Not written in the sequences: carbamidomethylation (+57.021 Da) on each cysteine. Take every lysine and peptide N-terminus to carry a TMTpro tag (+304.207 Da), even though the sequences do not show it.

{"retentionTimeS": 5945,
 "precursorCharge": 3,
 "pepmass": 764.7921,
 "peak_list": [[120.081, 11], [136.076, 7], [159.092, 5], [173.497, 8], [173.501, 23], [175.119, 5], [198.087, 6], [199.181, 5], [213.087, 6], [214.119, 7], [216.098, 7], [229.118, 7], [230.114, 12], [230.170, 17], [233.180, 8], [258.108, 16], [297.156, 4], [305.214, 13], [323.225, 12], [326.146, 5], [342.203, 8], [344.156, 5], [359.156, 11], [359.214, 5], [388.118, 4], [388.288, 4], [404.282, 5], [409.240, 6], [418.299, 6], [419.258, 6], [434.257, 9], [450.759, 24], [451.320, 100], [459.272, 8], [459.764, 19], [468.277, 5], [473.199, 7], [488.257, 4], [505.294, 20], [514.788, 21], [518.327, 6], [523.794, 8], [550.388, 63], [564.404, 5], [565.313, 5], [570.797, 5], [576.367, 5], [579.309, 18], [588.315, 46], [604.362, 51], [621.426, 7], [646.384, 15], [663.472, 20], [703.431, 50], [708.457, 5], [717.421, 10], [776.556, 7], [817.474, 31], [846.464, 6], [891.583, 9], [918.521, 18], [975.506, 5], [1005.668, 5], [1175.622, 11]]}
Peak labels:
* 198.09 = internal-NT-H2O
* 214.12 = internal-VN
* 216.10 = internal-NT
* 229.12 = internal-LD
* 230.11 = internal-TQ
* 258.11 = internal-QE
* 305.21 = whole tag
* 326.15 = internal-NTQ-H2O
* 342.20 = internal-LLD
* 344.16 = internal-NTQ
* 359.16 = internal-TQE
* 434.26 = b1
* 451.32 = y1
* 473.20 = internal-NTQE
* 505.29 = b2
* 550.39 = y2
* 576.37 = a3
* 604.36 = b3
* 663.47 = y3
* 703.43 = b4
* 776.56 = y4
* 817.47 = b5
* 891.58 = y5
* 918.52 = b6
* 1175.62 = b8
Shortlist:
* EAVVNTQELLDLLVK 99%
Precursor mass error: -2.3 ppm; Share of listed intensity explained: 57%; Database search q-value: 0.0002; Taxon: Rattus norvegicus; Order not fixed by the main ion series: Q7-E8

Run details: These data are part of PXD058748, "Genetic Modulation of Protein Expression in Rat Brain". Sample from Rattus norvegicus. Conditions of this sample: material: whole brain. Proteins were digested with trypsin. Measured on Orbitrap Fusion (HCD).